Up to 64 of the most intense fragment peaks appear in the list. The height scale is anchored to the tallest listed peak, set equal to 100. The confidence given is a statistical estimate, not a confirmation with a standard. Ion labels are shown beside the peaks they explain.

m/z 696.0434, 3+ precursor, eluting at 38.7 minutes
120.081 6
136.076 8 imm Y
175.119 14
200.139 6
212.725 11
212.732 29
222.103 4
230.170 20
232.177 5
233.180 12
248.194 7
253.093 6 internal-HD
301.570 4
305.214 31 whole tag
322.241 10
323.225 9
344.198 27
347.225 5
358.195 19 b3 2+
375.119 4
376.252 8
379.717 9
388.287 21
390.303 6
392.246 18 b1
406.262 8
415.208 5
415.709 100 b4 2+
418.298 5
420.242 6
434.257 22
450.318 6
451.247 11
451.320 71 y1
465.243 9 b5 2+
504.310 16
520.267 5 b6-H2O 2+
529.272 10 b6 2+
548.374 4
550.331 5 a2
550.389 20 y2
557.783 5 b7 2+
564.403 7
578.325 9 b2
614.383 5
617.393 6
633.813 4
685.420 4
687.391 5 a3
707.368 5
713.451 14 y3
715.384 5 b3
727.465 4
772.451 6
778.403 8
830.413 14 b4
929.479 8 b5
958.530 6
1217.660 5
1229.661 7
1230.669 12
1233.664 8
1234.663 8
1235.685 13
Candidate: [+304.2071]-SWHDVQGSTAYVK[+304.2071] - 99%
Calculated mass: 2085.1140 Da; Precursor error: -2.7 ppm; Explained intensity: 47%; Source protein: Tumor protein D54 (Tpd52l2, Q6PCT3); Position in protein: 96-108; Protein's organism: Rattus norvegicus; Measured neutral mass: 2085.108 Da; Order not shown by the fragments: S8-A10

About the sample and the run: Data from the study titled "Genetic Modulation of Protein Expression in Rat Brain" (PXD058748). The sample was obtained from Rattus norvegicus. Sample details: material: whole brain. The proteins had been digested by trypsin. Acquired on Orbitrap Fusion with HCD.